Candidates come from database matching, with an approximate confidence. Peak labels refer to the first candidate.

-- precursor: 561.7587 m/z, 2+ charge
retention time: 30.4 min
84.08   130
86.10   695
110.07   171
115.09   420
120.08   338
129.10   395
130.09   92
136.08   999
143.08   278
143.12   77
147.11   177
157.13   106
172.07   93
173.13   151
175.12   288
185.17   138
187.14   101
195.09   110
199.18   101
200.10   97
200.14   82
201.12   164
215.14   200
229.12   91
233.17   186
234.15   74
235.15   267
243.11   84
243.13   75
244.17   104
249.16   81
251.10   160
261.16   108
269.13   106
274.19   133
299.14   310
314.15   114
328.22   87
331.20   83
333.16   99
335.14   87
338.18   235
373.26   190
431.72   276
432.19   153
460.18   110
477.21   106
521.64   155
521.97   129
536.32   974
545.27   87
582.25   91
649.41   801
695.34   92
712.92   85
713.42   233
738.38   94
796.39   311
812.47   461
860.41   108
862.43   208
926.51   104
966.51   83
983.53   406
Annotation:
ion	m/z
y1 +R	175.12
y2 +Y	338.18
y4 +DE	582.25
y5 +L	695.34
y6 +T	796.39
a2	299.14
immonium L/I	86.10
immonium Y	136.08
Peptide candidates:
  YYTLDEYR - 98%
Modifications: none
Elemental formula: C52H71N11O17
Precursor mass error: -0.1 ppm
Intensity explained: 23%
Precursor neutral mass: 1121.503 Da

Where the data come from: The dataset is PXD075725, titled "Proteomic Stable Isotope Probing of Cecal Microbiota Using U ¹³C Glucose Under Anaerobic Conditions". Recorded for this sample: organism: mouse cecal microbiota; treatment: 100% U-13C glucose labelling; medium: deoxygenated M9 medium with 0.3 g/L sodium thioglycolate; setting: anaerobic incubation. Digestion: trypsin. Run on Orbitrap Fusion Lumos, fragmented with HCD.